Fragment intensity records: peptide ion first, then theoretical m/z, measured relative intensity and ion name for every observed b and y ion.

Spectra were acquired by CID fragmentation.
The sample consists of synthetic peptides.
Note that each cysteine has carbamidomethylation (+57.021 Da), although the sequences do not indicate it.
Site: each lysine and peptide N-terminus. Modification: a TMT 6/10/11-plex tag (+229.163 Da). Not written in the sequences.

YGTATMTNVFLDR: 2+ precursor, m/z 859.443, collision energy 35
723.387 / 100 b5,
763.410 / 50 y6,
1069.519 / 100 b8,
1096.546 / 100 y9,
1167.583 / 50 y10,
1168.587 / 50 b9,
1325.652 / 100 y12,
1543.766 / 100 b12

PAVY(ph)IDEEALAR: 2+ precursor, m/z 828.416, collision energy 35
246.156 / 2 y2,
359.240 / 5 y3,
398.260 / 23 b2,
430.277 / 25 y4,
497.328 / 20 b3,
559.320 / 22 y5,
688.362 / 94 y6,
740.358 / 16 b4,
803.389 / 11 y7,
853.442 / 15 b5,
916.473 / 12 y8,
968.469 / 100 b6,
1097.512 / 24 b7,
1159.503 / 18 y9,
1226.554 / 25 b8,
1258.572 / 20 y10,
1297.591 / 15 b9,
1329.609 / 7 y11,
1410.676 / 9 b10,
1481.713 / 18 b11

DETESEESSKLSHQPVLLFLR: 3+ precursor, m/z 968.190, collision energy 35
345.197 / 18 b1,
429.284 / 1 y7²⁺,
435.271 / 5 y3,
474.240 / 12 b2,
493.313 / 1 y8²⁺,
548.355 / 7 y4,
575.287 / 10 b3,
605.359 / 1 y10²⁺,
661.440 / 14 y5,
661.901 / 3 y11²⁺,
704.330 / 25 b4,
760.508 / 4 y6,
791.362 / 63 b5,
840.530 / 17 y12²⁺,
847.430 / 50 b11²⁺,
857.561 / 100 y7,
884.046 / 15 y13²⁺,
890.946 / 34 b12²⁺,
920.405 / 36 b6,
927.562 / 74 y14²⁺,
985.619 / 36 y8,
992.083 / 21 y15²⁺,
1023.505 / 90 b14²⁺,
1049.447 / 27 b7,
1056.604 / 8 y16²⁺,
1072.031 / 13 b15²⁺,
1100.120 / 45 y17²⁺,
1121.566 / 18 b16²⁺,
1122.678 / 34 y9,
1136.479 / 10 b8,
1164.642 / 13 y18²⁺,
1178.108 / 19 b17²⁺,
1209.710 / 40 y10,
1215.166 / 39 y19²⁺,
1223.511 / 4 b9,
1234.650 / 18 b18²⁺,
1279.687 / 24 y20²⁺,
1308.184 / 11 b19²⁺,
1322.794 / 21 y11,
1364.726 / 44 b20²⁺,
1580.769 / 2 b10,
1693.853 / 3 b11,
1780.885 / 3 b12,
1854.116 / 1 y14